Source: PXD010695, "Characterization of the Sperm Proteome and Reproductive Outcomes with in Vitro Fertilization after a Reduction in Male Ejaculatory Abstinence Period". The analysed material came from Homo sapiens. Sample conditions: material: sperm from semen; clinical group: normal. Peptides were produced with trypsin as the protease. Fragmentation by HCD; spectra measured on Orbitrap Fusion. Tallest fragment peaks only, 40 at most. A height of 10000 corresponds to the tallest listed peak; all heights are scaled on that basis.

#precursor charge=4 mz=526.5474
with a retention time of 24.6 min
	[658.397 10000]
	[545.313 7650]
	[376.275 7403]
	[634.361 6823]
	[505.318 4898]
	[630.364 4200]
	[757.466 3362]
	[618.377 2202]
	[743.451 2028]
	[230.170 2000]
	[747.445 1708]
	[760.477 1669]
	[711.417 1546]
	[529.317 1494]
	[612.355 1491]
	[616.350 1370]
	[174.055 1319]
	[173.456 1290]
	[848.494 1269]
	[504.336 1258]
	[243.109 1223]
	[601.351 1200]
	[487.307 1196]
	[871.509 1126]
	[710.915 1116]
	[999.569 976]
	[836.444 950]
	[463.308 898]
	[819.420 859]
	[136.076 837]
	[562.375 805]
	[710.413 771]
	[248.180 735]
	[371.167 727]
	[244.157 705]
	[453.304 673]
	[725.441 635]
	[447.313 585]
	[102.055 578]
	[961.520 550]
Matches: {"[TMT6plex]-VTDLVNQQQTLEEK[TMT6plex]": "99%"}
Chemical formula: C85[13C]8H157N21[15N]2O31; Theoretical neutral mass: 2102.1625 Da; Precursor error: -0.9 ppm; Bonds covered: 10 of 13; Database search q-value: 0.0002; Source protein: Outer dense fiber protein 2 (ODF2, Q5BJF6); Position in protein: 469-482
Peak annotations: imm E (102.06); whole tag (230.17); int NQ (243.11); y2-H2O(2+) (244.16); int NQQ (371.17); y1 (376.28); y2-H2O (487.31); y2 (505.32); b3 (545.31); y3-H2O (616.35); y3 (634.36); b4 (658.40); y4 (747.45); b5 (757.47); y5 (848.49); b6 (871.51); b7 (999.57)